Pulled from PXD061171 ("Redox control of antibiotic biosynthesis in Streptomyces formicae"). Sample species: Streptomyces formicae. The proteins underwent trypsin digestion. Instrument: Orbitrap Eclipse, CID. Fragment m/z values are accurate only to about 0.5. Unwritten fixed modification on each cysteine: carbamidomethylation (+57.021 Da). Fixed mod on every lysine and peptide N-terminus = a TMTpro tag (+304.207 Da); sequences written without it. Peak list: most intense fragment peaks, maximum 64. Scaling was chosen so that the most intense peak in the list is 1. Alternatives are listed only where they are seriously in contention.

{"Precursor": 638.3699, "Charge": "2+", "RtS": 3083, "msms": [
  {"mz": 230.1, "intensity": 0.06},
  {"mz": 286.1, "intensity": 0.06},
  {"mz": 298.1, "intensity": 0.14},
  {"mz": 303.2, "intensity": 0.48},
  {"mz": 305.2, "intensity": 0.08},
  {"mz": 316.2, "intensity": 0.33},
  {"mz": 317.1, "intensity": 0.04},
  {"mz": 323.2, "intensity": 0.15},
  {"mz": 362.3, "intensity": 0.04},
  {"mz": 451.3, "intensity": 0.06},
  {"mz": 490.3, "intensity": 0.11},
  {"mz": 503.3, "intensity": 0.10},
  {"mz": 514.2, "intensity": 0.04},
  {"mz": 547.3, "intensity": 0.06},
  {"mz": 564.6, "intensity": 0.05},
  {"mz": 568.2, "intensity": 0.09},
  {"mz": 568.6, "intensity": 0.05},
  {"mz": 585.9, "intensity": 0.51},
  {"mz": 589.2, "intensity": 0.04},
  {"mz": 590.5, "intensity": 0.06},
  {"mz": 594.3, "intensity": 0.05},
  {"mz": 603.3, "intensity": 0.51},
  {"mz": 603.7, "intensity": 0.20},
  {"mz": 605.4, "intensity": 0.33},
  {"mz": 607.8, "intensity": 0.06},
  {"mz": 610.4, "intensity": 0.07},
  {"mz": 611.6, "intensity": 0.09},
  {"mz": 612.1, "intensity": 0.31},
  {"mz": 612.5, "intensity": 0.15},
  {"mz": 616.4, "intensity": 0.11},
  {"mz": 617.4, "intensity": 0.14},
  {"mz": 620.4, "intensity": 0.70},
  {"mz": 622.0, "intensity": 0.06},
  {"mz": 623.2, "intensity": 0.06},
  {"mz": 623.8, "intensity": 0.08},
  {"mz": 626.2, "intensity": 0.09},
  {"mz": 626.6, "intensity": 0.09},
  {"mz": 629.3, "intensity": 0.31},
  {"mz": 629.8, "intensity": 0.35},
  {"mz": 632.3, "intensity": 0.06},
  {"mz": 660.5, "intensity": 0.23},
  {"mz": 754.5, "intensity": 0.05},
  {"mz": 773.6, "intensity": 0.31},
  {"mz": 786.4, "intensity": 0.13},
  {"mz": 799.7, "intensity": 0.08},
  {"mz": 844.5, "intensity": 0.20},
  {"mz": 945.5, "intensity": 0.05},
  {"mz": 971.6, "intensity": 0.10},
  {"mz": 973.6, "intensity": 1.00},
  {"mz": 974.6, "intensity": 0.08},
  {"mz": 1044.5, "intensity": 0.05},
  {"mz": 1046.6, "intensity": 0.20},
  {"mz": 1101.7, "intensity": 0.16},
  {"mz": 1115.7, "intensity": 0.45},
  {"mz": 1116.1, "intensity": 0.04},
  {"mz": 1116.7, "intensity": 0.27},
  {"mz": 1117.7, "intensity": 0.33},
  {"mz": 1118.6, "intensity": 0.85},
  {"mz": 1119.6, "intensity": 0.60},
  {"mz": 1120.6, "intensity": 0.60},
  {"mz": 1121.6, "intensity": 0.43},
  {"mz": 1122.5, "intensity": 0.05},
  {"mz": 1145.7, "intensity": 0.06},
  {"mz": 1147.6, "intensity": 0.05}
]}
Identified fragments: y2 +QR (303.2) | y4 +AE (503.3) | y5 +L (616.4) | y7 +GL (786.4) | b1 +G (362.3) | b2 +Q (490.3) | b3 +G (547.3) | b4 +L (660.5) | b5 +L (773.6) | b6 +A (844.5) | b7 +E (973.6) | b8 +Q (1101.7) | y2-17 (286.1) | a4 (632.3) | a7 (945.5) | precursor-18^2 (629.8) | b7 isotope (974.6)
Potential peptides:
- GQGLLAEQR	99%
Modified residues: only the fixed ones; Molecular formula: C48[13C]7H95N15[15N]2O17; Precursor mass error: -1.2 ppm; Explained intensity: 28%; Source protein: SnoaL-like domain-containing protein (KY5_7786, A0A291QMT7); Position in protein: 61-69; Taxon: Streptomyces formicae